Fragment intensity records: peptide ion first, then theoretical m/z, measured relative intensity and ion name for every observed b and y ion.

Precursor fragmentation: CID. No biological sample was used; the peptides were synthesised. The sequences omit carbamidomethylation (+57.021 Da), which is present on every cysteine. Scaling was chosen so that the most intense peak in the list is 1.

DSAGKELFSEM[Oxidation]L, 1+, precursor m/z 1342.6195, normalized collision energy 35
1227.593,1.00 [y11]
1211.525,0.37 [b11]
1140.561,0.17 [y10]
1069.523,0.27 [y9]
1064.490,0.87 [b10]
1012.502,0.08 [y8]
935.447,0.26 [b9]
884.407,0.06 [y7]
848.415,0.75 [b8]
755.364,0.10 [y6]
701.346,0.32 [b7]
642.280,0.04 [y5]
588.262,0.22 [b6]
495.212,0.02 [y4]
459.220,0.07 [b5]
408.180,0.01 [y3]

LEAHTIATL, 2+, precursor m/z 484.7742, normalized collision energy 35
855.457,0.07 [y8]
837.446,0.92 [b8]
736.399,1.00 [b7]
726.414,0.33 [y7]
665.362,0.48 [b6]
655.377,0.03 [y6]
552.278,0.07 [b5]
518.318,0.04 [y5]
451.230,0.06 [b4]
428.232,0.05 [y8^2+]
419.227,0.69 [b8^2+]
417.271,0.04 [y4]
368.703,0.02 [b7^2+]
333.184,0.01 [b6^2+]
328.192,0.01 [y6^2+]
314.171,0.02 [b3]
304.187,0.17 [y3]
243.134,0.19 [b2]
233.150,0.63 [y2]
226.119,0.01 [b4^2+]

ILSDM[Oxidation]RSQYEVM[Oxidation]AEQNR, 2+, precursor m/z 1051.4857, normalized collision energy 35
1927.852,0.01 [b16]
1685.751,0.07 [b14]
1556.708,0.01 [b13]
1485.671,0.02 [b12]
1370.600,0.07 [y11]
1338.636,0.05 [b11]
1283.568,0.03 [y10]
1239.567,0.12 [b10]
1155.510,0.03 [y9]
1110.525,0.03 [b9]
994.944,0.02 [y16^2+]
992.447,0.06 [y8]
947.461,0.01 [b8]
938.402,0.02 [y15^2+]
907.408,0.01 [b15^2+]
894.886,0.01 [y14^2+]
863.404,0.15 [y7]
843.379,0.01 [b14^2+]
837.372,1.00 [y13^2+]
819.403,0.02 [b7]
778.858,0.02 [b13^2+]
764.336,0.06 [y6]
743.339,0.01 [b12^2+]
732.371,0.02 [b6]
669.822,0.01 [b11^2+]
642.288,0.01 [y10^2+]
620.287,0.01 [b10^2+]
617.300,0.06 [y5]
578.259,0.02 [y9^2+]
576.270,0.01 [b5]
555.766,0.01 [b9^2+]
546.263,0.01 [y4]
474.234,0.01 [b8^2+]
429.234,0.01 [b4]
417.220,0.09 [y3]
314.207,0.01 [b3]

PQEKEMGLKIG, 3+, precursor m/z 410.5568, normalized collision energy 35
1004.544,0.01 [y9]
913.445,0.18 [b8]
875.502,0.01 [y8]
800.361,0.02 [b7]
747.407,0.07 [y7]
743.339,0.03 [b6]
618.364,0.42 [y6]
612.299,0.10 [b5]
577.816,0.15 [b10^2+]
566.805,0.52 [y10^2+]
521.273,0.82 [b9^2+]
502.776,0.51 [y9^2+]
487.324,1.00 [y5]
483.256,0.26 [b4]
457.226,0.10 [b8^2+]
438.255,0.16 [y8^2+]
430.302,0.17 [y4]
374.207,0.08 [y7^2+]
372.173,0.55 [b6^2+]
355.161,0.33 [b3]
317.218,0.29 [y3]
309.686,0.14 [y6^2+]
306.653,0.32 [b5^2+]
244.166,0.03 [y5^2+]
242.132,0.09 [b4^2+]
226.119,0.40 [b2]
189.123,0.20 [y2]
159.113,0.01 [y3^2+]

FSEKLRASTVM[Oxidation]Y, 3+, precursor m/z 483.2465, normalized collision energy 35
1119.616,0.01 [b10]
919.500,0.01 [b8]
687.302,0.01 [y6]
650.832,0.01 [y11^2+]
633.829,1.00 [b11^2+]
616.265,0.03 [y5]
607.316,0.80 [y10^2+]
605.329,0.01 [b5]
560.311,0.27 [b10^2+]
529.233,0.01 [y4]
492.245,0.01 [b4]
460.253,0.04 [b8^2+]
422.205,0.02 [y7^2+]
416.737,0.04 [b7^2+]
381.219,0.01 [b6^2+]
364.150,0.01 [b3]
329.117,0.10 [y2]
303.168,0.01 [b5^2+]
235.108,0.01 [b2]
182.081,0.24 [y1]

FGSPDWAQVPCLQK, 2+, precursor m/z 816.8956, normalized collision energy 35
1486.678,0.04 [b13]
1485.715,0.01 [y13]
1428.694,0.01 [y12]
1358.620,0.06 [b12]
1341.662,0.02 [y11]
1245.536,0.02 [b11]
1244.609,0.02 [y10]
1129.582,0.11 [y9]
1085.505,0.03 [b10]
988.452,0.49 [b9]
943.503,0.24 [y8]
889.384,0.09 [b8]
872.466,0.17 [y7]
761.325,0.09 [b7]
744.407,0.21 [y6]
743.361,0.09 [y13^2+]
714.851,0.10 [y12^2+]
690.288,0.08 [b6]
671.335,0.47 [y11^2+]
645.339,1.00 [y5]
622.808,0.01 [y10^2+]
565.295,0.03 [y9^2+]
548.286,0.10 [y4]
504.209,0.04 [b5]
472.255,0.01 [y8^2+]
436.737,0.01 [y7^2+]
389.182,0.01 [b4]
388.255,0.01 [y3]
292.129,0.01 [b3]
275.171,0.01 [y2]

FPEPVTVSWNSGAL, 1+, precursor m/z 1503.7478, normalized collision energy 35
1372.653,1.00 [b13]
1356.679,0.27 [y13]
1301.616,0.15 [b12]
1259.627,0.04 [y12]
1244.595,0.23 [b11]
1157.563,0.38 [b10]
1130.584,0.76 [y11]
1043.520,0.24 [b9]
934.463,0.18 [y9]
857.440,0.08 [b8]
833.415,0.10 [y8]
770.408,0.53 [b7]
734.347,0.09 [y7]
671.340,0.12 [b6]
647.315,0.04 [y6]
570.292,0.18 [b5]
471.224,0.02 [b4]
461.235,0.01 [y5]

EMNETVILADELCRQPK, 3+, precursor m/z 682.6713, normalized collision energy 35
1229.631,0.01 [y10]
1116.547,0.01 [y9]
1116.524,0.01 [b10]
1001.497,0.01 [b9]
958.982,0.02 [y16^2+]
950.451,0.02 [b16^2+]
930.483,0.02 [y7]
930.460,0.02 [b8]
901.924,0.02 [b15^2+]
893.462,0.38 [y15^2+]
837.895,0.06 [b14^2+]
836.440,0.25 [y14^2+]
817.376,0.01 [b7]
801.440,0.01 [y6]
771.919,1.00 [y13^2+]
721.395,0.56 [y12^2+]
704.292,0.01 [b6]
688.356,0.01 [y5]
671.861,0.76 [y11^2+]
615.319,0.31 [y10^2+]
558.777,0.13 [y9^2+]
528.325,0.01 [y4]
523.258,0.05 [y8^2+]
504.176,0.02 [b4]
401.224,0.01 [y6^2+]
375.133,0.01 [b3]
372.224,0.01 [y3]
264.666,0.01 [y4^2+]
261.090,0.01 [b2]
244.166,0.07 [y2]

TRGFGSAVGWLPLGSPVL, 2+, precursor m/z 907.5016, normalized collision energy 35
1682.901,0.01 [b17]
1583.833,0.01 [b16]
1556.847,0.02 [y16]
1499.826,0.01 [y15]
1486.780,0.26 [b15]
1399.748,0.05 [b14]
1352.757,0.02 [y14]
1342.727,0.14 [b13]
1295.736,0.01 [y13]
1229.643,0.03 [b12]
1208.704,0.03 [y12]
1137.667,0.05 [y11]
1132.590,1.00 [b11]
1038.598,0.15 [y10]
1019.506,0.40 [b10]
981.577,0.04 [y9]
841.954,0.45 [b17^2+]
833.426,0.25 [b9]
795.497,0.42 [y8]
792.420,0.09 [b16^2+]
776.405,0.35 [b8]
743.894,0.06 [b15^2+]
700.378,0.02 [b14^2+]
682.413,0.79 [y7]
677.337,0.07 [b7]
671.867,0.01 [b13^2+]
615.325,0.01 [b12^2+]
606.299,0.03 [b6]
585.361,0.02 [y6]
519.267,0.02 [b5]
510.257,0.01 [b10^2+]
472.277,0.03 [y5]
462.246,0.02 [b4]
417.217,0.01 [b9^2+]
415.255,0.02 [y4]
328.223,0.12 [y3]
315.178,0.01 [b3]
258.156,0.01 [b2]

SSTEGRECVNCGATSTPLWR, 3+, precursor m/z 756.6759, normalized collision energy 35
1697.685,0.01 [b16]
1408.558,0.01 [b13]
1337.521,0.04 [b12]
1280.499,0.01 [b11]
1262.595,0.04 [y11]
1148.552,0.06 [y10]
1120.469,0.22 [b10]
1047.478,0.22 [y18^2+]
1047.454,0.22 [b19^2+]
1006.426,0.41 [b9]
996.954,0.04 [y17^2+]
988.521,0.33 [y9]
954.415,0.07 [b18^2+]
932.433,0.25 [y16^2+]
931.500,0.18 [y8]
907.357,0.10 [b8]
897.873,0.03 [b17^2+]
860.462,0.90 [y7]
849.346,0.39 [b16^2+]
798.823,0.24 [b15^2+]
761.350,0.02 [y13^2+]
759.415,0.01 [y6]
747.327,0.65 [b7]
704.783,0.79 [b13^2+]
681.335,0.27 [y12^2+]
672.383,0.56 [y5]
669.264,0.29 [b12^2+]
640.753,0.25 [b11^2+]
631.801,0.35 [y11^2+]
618.284,0.08 [b6]
574.779,0.10 [y10^2+]
571.335,1.00 [y4]
494.764,0.04 [y9^2+]
474.282,0.13 [y3]
466.253,0.04 [y8^2+]
462.183,0.03 [b5]
454.182,0.06 [b8^2+]
405.162,0.04 [b4]
380.211,0.01 [y6^2+]
374.167,0.01 [b7^2+]
361.198,0.07 [y2]
336.695,0.01 [y5^2+]
286.171,0.06 [y4^2+]
276.119,0.04 [b3]